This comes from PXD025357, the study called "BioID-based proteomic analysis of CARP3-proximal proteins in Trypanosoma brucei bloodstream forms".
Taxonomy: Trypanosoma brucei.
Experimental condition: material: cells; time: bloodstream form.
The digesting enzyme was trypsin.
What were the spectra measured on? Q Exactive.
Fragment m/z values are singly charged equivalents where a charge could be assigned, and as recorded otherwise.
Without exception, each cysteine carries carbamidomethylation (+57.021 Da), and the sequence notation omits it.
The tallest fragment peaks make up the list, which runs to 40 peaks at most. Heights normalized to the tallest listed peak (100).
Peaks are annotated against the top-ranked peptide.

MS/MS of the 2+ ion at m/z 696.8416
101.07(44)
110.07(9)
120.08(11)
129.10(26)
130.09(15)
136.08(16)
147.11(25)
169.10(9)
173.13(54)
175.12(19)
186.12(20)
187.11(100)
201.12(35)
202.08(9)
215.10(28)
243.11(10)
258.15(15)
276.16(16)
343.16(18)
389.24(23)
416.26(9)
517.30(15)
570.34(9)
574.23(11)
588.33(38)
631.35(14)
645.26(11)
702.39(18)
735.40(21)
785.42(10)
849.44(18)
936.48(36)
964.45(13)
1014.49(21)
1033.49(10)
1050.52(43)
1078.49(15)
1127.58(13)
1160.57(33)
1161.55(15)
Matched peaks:
101.07: Q immonium
120.08: F immonium
129.10: y1-H2O
130.09: y1-NH3
147.11: y1
187.11: a2
202.08: internal NS
215.10: b2
243.11: internal QN
258.15: y2-H2O
276.16: y2
343.16: b3
389.24: y3
517.30: y4
588.33: y5
735.40: y6
849.44: y7
936.48: y8
1033.49: y9-NH3
1050.52: y9
1160.57: y10-H2O
1161.55: y10-NH3
ID: DVQNSNFAQIEK (prob. 99%)
Modifications: none
Molecular formula: C59H93N17O22
Precursor error: +0.4 ppm
Bond coverage: 10 of 11
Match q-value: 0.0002
Protein's organism: Trypanosoma brucei
Residues the ladder does not order: D1-V2